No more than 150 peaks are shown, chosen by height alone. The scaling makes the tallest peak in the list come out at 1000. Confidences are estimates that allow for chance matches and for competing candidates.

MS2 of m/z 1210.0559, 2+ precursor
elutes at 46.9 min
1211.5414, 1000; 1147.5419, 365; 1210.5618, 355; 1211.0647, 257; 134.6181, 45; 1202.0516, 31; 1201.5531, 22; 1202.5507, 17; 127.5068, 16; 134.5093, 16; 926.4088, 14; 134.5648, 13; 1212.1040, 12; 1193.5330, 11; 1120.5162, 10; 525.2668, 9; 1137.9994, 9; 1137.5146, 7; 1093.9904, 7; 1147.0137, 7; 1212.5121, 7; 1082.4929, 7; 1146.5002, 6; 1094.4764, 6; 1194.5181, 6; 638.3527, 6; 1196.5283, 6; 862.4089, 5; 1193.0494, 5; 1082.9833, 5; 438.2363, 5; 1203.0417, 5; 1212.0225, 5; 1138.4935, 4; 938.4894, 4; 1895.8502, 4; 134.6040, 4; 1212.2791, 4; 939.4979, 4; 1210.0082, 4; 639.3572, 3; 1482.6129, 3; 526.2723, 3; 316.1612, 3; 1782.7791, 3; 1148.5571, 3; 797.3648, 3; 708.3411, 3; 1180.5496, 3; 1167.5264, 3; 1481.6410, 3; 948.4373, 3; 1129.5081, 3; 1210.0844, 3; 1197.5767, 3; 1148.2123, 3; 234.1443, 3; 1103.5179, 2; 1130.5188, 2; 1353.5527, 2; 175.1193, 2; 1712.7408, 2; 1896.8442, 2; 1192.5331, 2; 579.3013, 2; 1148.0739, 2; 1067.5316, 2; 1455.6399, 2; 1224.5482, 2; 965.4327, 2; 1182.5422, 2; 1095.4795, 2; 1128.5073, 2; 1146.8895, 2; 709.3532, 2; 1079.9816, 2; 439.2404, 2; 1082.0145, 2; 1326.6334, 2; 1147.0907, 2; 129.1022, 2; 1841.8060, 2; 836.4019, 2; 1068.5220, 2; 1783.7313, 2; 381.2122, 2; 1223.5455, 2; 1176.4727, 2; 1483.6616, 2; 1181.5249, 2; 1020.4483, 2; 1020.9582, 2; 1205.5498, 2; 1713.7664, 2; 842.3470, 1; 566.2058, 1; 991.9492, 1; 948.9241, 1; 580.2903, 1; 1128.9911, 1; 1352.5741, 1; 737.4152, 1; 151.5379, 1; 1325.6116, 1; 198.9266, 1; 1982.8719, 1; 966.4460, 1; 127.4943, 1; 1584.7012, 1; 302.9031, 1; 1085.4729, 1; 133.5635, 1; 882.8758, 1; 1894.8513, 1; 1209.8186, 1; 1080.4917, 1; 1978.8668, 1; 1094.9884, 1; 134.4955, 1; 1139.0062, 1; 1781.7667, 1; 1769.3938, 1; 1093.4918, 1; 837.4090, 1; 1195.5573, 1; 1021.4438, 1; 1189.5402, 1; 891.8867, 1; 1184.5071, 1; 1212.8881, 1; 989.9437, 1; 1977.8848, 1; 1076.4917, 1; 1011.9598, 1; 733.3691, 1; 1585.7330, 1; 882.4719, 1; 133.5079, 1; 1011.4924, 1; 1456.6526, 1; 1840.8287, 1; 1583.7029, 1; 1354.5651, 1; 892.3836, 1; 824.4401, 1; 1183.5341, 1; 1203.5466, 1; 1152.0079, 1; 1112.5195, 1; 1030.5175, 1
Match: KQ[+0.9840]GQHQQEEEEEGGSVLSGFSK (15%) / KQGQHQ[+0.9840]QEEEEEGGSVLSGFSK (15%) / KQGQHQQ[+0.9840]EEEEEGGSVLSGFSK (15%) / KQGQ[+0.9840]HQQEEEEEGGSVLSGFSK (15%)
Same sequence; the site is what is uncertain.
Precursor neutral mass: 2418.097 Da
Fragment annotation under the best match: [(129.1022, "y1-H2O+"), (234.1443, "y2+"), (381.2122, "y3+"), (438.2363, "y4+"), (439.2404, "y4+ iso1"), (525.2668, "y5+"), (526.2723, "y5+ iso1"), (580.2903, "b5+"), (638.3527, "y6+"), (639.3572, "y6+ iso1"), (708.3411, "b6+"), (737.4152, "y7+"), (824.4401, "y8+"), (836.4019, "b7+"), (837.4090, "b7+ iso1"), (882.8758, "b16-NH3++"), (938.4894, "y10+"), (939.4979, "y10+ iso1"), (965.4327, "b8+"), (1067.5316, "y11+"), (1076.4917, "b9-H2O+"), (1093.4918, "b20++"), (1094.4764, "b9+"), (1095.4795, "b9+ iso1"), (1128.5073, "b21-NH3++"), (1137.5146, "y21-NH3++"), (1201.5531, "prec-NH3++"), (1202.0516, "prec-NH3++ iso1"), (1202.5507, "prec-NH3++ iso2"), (1203.0417, "prec-NH3++ iso3"), (1223.5455, "b10+"), (1224.5482, "b10+ iso1"), (1325.6116, "y13+"), (1352.5741, "b11+"), (1481.6410, "b12+"), (1583.7029, "y15+"), (1584.7012, "y15+ iso1"), (1781.7667, "b16+"), (1894.8513, "b17+")]

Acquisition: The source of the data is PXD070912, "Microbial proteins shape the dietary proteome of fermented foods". Recorded for this sample: material: tempeh; extract: SDS lysate, S-Trap tryptic peptides. The peptides come from proteins digested with trypsin. Recorded with HCD fragmentation (instrument: Orbitrap Exploris 480).